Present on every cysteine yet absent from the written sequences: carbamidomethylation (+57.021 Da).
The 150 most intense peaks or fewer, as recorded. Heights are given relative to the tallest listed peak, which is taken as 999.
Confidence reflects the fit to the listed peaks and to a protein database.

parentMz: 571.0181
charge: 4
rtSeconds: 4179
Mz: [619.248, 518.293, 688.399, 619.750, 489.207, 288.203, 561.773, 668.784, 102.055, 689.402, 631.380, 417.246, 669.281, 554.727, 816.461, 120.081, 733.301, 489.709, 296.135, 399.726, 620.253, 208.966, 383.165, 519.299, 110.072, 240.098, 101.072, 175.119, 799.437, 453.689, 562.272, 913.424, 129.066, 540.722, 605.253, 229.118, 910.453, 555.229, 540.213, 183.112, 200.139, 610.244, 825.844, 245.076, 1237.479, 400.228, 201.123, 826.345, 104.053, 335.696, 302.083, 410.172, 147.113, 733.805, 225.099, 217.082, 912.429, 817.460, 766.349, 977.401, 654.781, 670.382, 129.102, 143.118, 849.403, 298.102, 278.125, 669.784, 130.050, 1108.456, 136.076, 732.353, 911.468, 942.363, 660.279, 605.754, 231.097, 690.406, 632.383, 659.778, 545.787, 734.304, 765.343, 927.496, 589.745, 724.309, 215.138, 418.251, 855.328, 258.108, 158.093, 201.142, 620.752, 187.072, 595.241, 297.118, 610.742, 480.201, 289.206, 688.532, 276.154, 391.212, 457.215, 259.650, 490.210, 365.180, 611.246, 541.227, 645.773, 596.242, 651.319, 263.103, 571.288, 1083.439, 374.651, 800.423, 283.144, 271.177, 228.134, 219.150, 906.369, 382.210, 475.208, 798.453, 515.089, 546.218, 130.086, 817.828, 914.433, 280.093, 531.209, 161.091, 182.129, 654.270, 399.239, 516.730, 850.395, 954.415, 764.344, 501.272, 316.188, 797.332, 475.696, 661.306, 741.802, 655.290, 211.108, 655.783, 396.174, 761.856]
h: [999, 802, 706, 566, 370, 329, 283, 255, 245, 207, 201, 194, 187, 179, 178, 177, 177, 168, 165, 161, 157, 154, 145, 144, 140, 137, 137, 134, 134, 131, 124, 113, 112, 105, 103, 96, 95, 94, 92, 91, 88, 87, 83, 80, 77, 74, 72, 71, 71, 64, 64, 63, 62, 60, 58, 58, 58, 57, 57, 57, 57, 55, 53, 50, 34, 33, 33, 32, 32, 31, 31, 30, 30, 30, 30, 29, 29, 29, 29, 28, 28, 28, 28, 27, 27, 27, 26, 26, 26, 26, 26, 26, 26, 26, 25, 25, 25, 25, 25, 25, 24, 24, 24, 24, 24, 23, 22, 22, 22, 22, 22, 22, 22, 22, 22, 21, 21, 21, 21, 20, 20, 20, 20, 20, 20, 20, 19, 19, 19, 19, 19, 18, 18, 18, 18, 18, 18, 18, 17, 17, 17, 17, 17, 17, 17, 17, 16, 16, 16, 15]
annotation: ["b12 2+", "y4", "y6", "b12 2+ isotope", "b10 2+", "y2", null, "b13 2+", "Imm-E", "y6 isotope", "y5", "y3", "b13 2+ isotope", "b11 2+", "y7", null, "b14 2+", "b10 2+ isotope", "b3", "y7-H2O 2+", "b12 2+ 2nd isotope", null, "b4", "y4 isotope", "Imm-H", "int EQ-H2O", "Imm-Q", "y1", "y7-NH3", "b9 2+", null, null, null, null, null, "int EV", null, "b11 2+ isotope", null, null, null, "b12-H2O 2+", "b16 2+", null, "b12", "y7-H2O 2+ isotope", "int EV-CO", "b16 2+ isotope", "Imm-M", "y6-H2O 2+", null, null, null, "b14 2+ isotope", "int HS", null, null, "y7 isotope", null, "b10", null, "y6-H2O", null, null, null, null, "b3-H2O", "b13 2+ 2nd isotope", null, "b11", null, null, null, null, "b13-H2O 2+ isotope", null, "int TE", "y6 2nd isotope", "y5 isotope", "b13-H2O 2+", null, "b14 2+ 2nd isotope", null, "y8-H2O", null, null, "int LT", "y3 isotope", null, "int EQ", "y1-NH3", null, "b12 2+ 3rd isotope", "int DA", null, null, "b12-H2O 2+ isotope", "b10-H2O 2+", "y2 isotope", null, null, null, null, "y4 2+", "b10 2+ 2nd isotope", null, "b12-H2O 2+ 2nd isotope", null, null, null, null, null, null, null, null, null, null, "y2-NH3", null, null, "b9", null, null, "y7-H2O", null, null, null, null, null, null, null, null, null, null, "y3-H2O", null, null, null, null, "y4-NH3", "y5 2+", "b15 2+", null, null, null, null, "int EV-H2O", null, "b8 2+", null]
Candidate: SAHSPSSHDAMEVEQGLTELR (99%)
PTMs: none | Molecular formula: C93H149N29O36S | Calculated monoisotopic mass: 2280.0441 Da | Error: -0.3 ppm | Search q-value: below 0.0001 | Stretches of unproven order: S1-H3, P5-H8

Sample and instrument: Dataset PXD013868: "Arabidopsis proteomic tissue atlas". Species sampled: Arabidopsis thaliana. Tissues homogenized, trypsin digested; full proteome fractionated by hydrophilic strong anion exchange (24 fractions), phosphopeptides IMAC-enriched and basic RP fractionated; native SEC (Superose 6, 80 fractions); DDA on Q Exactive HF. Conditions of this sample: strain: Columbia-0; genotype: wild type. The digest was prepared with trypsin. The peptide ions were fragmented by HCD; the mass spectrometer was Q Exactive HF.